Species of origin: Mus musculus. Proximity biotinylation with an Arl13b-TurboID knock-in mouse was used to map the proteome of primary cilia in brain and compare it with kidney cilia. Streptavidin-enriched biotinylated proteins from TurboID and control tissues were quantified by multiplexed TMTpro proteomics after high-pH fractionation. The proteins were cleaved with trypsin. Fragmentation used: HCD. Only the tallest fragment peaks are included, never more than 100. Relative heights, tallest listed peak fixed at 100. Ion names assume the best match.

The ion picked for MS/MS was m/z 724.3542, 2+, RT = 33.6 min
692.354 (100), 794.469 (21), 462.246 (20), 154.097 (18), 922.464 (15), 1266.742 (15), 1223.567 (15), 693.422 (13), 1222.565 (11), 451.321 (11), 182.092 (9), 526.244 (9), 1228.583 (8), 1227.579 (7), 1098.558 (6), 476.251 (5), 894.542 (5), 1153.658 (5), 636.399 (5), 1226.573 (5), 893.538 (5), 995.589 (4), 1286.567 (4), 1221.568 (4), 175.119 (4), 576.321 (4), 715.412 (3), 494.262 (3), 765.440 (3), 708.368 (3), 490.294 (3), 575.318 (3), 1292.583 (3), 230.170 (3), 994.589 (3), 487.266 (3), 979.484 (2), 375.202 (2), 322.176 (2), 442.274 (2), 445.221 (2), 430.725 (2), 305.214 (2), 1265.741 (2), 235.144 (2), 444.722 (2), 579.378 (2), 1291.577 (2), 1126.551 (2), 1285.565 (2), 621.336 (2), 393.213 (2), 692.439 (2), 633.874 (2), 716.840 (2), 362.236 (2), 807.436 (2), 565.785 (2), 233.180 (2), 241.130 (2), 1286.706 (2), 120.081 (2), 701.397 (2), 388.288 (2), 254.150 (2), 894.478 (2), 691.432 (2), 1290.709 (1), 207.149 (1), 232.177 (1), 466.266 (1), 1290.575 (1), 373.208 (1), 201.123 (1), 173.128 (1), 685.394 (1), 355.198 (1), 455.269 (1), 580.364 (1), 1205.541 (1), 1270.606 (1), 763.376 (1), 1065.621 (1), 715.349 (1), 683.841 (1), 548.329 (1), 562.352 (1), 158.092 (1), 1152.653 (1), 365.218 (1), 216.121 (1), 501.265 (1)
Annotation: 120.081: imm(F); 158.092: y1-NH3; 175.119: y1; 305.214: cleaved tag; 362.236: b1; 462.246: y4-CH4SO; 490.294: b2; 526.244: y4; 621.336: b3; 692.354: p-CH4SO^2+; 708.368: b4; 715.349: p-H2O^2+; 763.376: y7-CH4SO; 807.436: b5; 922.464: b6; 979.484: b7; 1098.558: a8; 1126.551: b8
Shortlist:
1. (tmtpro)-GQMSVDGFM(ox)R - 0.90
Elemental formula: C54[13C]7H99N15[15N]2O19S2
Monoisotopic mass: 1446.6920 Da
Matched intensity: 40%
Cleavages seen: 9 of 9
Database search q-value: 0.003
Residues the ladder does not order: none